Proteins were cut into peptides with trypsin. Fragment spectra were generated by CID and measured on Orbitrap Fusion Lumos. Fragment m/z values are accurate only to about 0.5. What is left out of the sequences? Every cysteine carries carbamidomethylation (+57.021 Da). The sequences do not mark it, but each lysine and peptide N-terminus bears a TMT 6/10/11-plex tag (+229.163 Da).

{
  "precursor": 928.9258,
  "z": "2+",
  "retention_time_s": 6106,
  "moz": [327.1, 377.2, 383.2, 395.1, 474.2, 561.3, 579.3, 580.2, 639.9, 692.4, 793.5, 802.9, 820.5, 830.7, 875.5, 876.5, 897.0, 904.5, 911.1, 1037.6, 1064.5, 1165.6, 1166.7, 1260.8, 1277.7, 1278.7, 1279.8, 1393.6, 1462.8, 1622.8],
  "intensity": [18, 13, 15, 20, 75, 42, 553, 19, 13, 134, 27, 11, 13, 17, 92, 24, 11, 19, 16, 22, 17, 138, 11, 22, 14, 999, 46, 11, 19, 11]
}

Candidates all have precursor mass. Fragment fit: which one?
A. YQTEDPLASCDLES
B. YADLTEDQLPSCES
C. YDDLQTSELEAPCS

Best fit: B
Series b and y, matched ions: 1 for A, 12 for B and 0 for C.

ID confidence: 99%
Fragment matches: 377.2 -> y3-H2O | 395.1 -> y3 | 579.3 -> y5 | 580.2 -> y5 iso1 | 692.4 -> y6 | 793.5 -> b5 | 904.5 -> b6-H2O | 1037.6 -> b7 | 1165.6 -> b8 or y10 | 1260.8 -> b9-H2O | 1278.7 -> b9 or y11 | 1462.8 -> b11 | 1622.8 -> b12